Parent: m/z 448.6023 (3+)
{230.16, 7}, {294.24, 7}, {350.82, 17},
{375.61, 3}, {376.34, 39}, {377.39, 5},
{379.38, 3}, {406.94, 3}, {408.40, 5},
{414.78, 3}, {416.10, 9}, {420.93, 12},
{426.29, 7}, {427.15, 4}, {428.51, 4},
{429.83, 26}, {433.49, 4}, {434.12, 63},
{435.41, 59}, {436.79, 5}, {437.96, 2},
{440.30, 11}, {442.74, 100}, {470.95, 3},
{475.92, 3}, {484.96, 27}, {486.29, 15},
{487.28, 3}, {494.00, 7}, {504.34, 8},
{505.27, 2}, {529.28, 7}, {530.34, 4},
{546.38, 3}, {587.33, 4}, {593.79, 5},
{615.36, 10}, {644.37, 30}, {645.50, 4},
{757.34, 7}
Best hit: [TMT6plex]-GELDLT[Dehydrated]GAK[TMT6plex] (0.90)
PTMs: a TMT 6/10/11-plex tag on the N-terminus, dehydration on T6 and a TMT 6/10/11-plex tag on K9
Formula: C54[13C]8H104N12[15N]2O18
Intensity explained: 57%
Cleavages seen: 6 of 8
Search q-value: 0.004
From protein: General transcription factor IIF subunit 2 (GTF2F2, P13984)
Residues: 5-13
Measured neutral mass: 1342.785 Da
Explained peaks: 294.24 = y4++, 350.82 = y5++, 376.34 = y1, 377.39 = y1 M+1, 379.38 = b5++, 408.40 = y6++, 416.10 = b2, 420.93 = b6++, 440.30 = b7-H2O++, 442.74 = precursor-H2O+++, 484.96 = b8++, 486.29 = y3-H2O, 504.34 = y3, 505.27 = y3 M+1, 587.33 = y4, 644.37 = b4, 645.50 = b4 M+1, 757.34 = b5

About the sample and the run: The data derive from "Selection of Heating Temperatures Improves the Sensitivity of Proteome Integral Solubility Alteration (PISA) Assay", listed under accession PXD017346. The analysed material came from Homo sapiens. Experimental condition: material: cell line lysate. Digestion protease: trypsin. The fragmentation method was CID, and the measurements were made on Orbitrap Fusion. Fragment tolerance: 0.5 m/z.